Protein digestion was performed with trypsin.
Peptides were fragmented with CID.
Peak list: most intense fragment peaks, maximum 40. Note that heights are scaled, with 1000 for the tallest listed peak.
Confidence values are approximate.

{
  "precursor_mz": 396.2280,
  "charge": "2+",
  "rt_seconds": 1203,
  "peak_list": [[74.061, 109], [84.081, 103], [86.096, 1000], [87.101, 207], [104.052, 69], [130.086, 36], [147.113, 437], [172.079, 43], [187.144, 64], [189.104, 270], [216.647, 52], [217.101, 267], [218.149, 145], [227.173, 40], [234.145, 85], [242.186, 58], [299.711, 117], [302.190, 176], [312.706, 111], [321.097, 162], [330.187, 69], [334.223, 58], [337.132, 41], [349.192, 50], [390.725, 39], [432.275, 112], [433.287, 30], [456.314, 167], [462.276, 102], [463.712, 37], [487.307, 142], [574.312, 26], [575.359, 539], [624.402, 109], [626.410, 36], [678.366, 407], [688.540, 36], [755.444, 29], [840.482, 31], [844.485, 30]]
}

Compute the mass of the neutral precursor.
Taking the proton mass 1.00728 off the m/z and then multiplying by 2 gives 790.441 Da.

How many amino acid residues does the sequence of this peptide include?
It contains 7 residues.

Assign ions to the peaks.
86.096 -> immonium L/I | 575.359 -> y5+ | 147.113 -> y1+ | 678.366 -> y6+ | 189.104 -> a2+ | 217.101 -> b2+ | 302.190 -> a3+ | 218.149 -> y2+ | 84.081 -> immonium K-NH3 | 462.276 -> y4+ | 330.187 -> b3+ | 104.052 -> immonium M | 349.192 -> y3+ | 130.086 -> y1-NH3+ | 574.312 -> b5+

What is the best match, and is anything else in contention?
1. LCLIMAK (very strong, 99%)

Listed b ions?
b2, b3 and b5.

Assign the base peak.
The ion immonium L/I gives the peak at m/z 86.096; it corresponds to the immonium ion of leucine or isoleucine.